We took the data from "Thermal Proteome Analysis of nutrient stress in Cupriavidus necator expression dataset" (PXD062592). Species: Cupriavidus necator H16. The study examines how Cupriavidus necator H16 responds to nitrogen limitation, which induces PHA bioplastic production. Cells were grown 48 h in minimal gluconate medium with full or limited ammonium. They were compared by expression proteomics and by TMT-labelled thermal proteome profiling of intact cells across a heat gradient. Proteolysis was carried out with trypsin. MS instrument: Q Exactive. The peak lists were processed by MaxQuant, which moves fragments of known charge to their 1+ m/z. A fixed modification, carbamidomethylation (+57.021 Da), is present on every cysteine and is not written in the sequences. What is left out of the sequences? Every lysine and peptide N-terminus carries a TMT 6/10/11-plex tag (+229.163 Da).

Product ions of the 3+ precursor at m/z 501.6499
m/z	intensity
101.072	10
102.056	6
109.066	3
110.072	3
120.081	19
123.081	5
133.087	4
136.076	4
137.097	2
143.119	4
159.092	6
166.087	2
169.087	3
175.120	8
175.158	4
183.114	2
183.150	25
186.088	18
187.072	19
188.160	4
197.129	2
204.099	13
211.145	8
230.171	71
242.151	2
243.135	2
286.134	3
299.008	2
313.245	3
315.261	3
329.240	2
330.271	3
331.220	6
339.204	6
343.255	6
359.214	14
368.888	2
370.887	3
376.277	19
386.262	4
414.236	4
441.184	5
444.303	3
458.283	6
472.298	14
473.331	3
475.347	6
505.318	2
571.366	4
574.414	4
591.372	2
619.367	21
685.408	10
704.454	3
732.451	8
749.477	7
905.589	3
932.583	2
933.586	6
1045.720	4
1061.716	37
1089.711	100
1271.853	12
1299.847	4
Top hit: EIFLKPIQG (confidence 0.99)
Mods: only the fixed ones | Molecular formula: C66[13C]8H121N13[15N]2O17 | Calculated mass: 1501.9274 Da | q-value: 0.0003 | Observed mass: 1501.928 Da | Termini: one end was not made by the enzyme | Order not fixed by the main ion series: P6-I7, Q8-G9
Peak annotations:
101.072	10	imm(Q)
102.056	6	imm(E)
109.066	3	none
110.072	3	none
120.081	19	imm(F)
123.081	5	none
133.087	4	none
136.076	4	none
137.097	2	none
143.119	4	none
159.092	6	none
166.087	2	none
169.087	3	none
175.120	8	none
175.158	4	none
183.114	2	none
183.150	25	none
186.088	18	y2-18
187.072	19	y2-17
188.160	4	none
197.129	2	none
204.099	13	y2
211.145	8	none
230.171	71	intact tag
242.151	2	none
243.135	2	none
286.134	3	none
299.008	2	none
313.245	3	none
315.261	3	none
329.240	2	none
330.271	3	none
331.220	6	a1
339.204	6	int. PIQ
343.255	6	none
359.214	14	b1
368.888	2	none
370.887	3	none
376.277	19	none
386.262	4	none
414.236	4	y4
441.184	5	none
444.303	3	a2
458.283	6	none
472.298	14	b2
473.331	3	none
475.347	6	none
505.318	2	none
571.366	4	none
574.414	4	none
591.372	2	a3
619.367	21	b3
685.408	10	none
704.454	3	a4
732.451	8	b4
749.477	7	none
905.589	3	none
932.583	2	none
933.586	6	none
1045.720	4	none
1061.716	37	a5
1089.711	100	b5
1271.853	12	a7
1299.847	4	b7